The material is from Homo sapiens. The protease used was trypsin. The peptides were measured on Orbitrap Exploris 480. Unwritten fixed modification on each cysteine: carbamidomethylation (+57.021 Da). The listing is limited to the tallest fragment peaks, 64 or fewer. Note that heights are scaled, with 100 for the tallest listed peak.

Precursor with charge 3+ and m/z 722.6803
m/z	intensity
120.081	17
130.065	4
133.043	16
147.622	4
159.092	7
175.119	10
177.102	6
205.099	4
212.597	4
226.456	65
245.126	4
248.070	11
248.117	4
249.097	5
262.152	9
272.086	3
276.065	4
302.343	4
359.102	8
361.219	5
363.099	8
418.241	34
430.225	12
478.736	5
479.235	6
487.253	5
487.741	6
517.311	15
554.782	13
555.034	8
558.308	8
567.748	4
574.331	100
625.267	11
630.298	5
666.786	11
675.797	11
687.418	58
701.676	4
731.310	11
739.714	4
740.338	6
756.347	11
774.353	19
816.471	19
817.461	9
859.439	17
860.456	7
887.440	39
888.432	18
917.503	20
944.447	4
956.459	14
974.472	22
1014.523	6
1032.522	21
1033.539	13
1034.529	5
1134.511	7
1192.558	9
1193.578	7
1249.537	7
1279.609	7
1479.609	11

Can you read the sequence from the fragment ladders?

Precursor m/z 722.6803 at 3+ works out to 2165.019 Da neutral mass.

y series from the C-terminal end, starting value H2O + H+ (19.018):
y1 175.119: +156.101 = R
y2 262.152: +87.033 = S
y3 361.219: +99.067 = V
y4 418.241: +57.022 = G
y5 517.311: +99.070 = V
y6 574.331: +57.020 = G
y7 687.418: +113.087 = L/I
y8 816.471: +129.053 = E
y9 917.503: +101.032 = T
y10 1032.522: +115.019 = maybe D
y11 1192.558: +160.036 = C(+57.02)
y12 1279.609: +87.051 = S
Spacing between the final y ion and MH+: 886.42 = an unassigned stretch

b ions: N-terminus first, starting mass one proton (1.007):
b2 205.099: +204.092 = perhaps F + G (order unknown)
b? 630.298: +425.199 = an unassigned stretch
b? 774.353: +144.055 = perhaps G + S (order unknown)
b? 887.440: +113.087 = L/I
b? 974.472: +87.032 = S
b? 1134.511: +160.039 = C(+57.02)
b? 1249.537: +115.026 = maybe D
b? 1479.609: +230.072 = perhaps D + D, or E + T (order unknown)

Reading, N- to C-terminus: <204.092><425.199><144.055>LSC<115.026>TELGVGVSR (unresolved stretches are given as masses). Any L could be I.

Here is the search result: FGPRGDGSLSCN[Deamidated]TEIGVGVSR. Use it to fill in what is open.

FG weighs 204.090, for the gap of 204.092.
PRGD weighs 425.202, for the gap of 425.199.
GS weighs 144.053, for the gap of 144.055.
N[Deamidated] weighs 115.027, for the gap of 115.026.
Calculated mass 2165.017 Da; observed 2165.019 Da.

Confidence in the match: almost certain
Annotated peaks: 120.081 Imm-F, 133.043 Imm-C(cam), 175.119 y1, 177.102 a2, 205.099 b2, 245.126 y2-NH3, 248.070 int. SC, 262.152 y2, 276.065 int. CN[Deamidated], 361.219 y3, 363.099 int. SCN[Deamidated], 418.241 y4, 478.736 b10-H2O++, 479.235 b10-H2O++ 13C, 487.741 b10++, 517.311 y5, 567.748 b11++, 574.331 y6, 625.267 b12++, 630.298 b6, 666.786 b13-H2O++, 675.797 b13++, 687.418 y7, 731.310 b14-H2O++, 756.347 b8-H2O, 774.353 b8, 816.471 y8, 859.439 a9, 887.440 b9, 917.503 y9, 944.447 b19-NH3++, 956.459 b10-H2O, 974.472 b10, 1014.523 y10-H2O, 1032.522 y10, 1134.511 b11, 1192.558 y11, 1249.537 b12, 1279.609 y12, 1479.609 b14